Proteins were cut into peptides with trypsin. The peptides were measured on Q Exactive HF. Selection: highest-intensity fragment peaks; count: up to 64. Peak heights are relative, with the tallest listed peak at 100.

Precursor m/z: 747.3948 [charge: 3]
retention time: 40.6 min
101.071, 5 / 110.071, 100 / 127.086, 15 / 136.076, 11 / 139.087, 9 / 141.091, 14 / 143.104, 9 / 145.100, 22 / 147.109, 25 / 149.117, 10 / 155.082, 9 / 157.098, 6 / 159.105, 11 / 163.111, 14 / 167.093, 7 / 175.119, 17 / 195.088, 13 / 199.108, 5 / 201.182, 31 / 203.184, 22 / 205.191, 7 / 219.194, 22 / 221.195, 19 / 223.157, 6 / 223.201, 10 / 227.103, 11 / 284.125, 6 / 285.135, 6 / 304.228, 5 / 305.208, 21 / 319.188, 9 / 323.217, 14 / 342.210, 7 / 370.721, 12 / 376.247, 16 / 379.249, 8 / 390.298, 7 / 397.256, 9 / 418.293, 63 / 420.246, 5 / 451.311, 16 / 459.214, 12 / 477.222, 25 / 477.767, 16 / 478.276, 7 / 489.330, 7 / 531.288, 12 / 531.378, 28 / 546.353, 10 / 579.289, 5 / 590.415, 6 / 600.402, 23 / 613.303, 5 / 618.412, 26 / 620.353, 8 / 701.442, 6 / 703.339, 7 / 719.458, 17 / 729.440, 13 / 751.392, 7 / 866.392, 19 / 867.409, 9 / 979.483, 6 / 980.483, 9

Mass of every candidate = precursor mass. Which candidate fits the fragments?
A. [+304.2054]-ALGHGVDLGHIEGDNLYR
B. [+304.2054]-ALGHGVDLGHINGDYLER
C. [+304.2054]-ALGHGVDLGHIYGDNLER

The answer is [+304.2054]-ALGHGVDLGHIYGDNLER, option C.

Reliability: 99%
Annotated peaks: 175.119 y(1) +R | 531.288 y(4) +NLE | 703.339 y(6) +GD | 866.392 y(7) +Y | 979.483 y(8) +I | 376.247 b(1) +[+304.2054]-A | 489.330 b(2) +L | 546.353 b(3) +G | 342.210 b(4)++ +H | 370.721 b(5)++ +G | 477.767 b(7)++ +VD | 867.409 y(16)-H2O++ | 110.071 imm(H) | 136.076 imm(Y)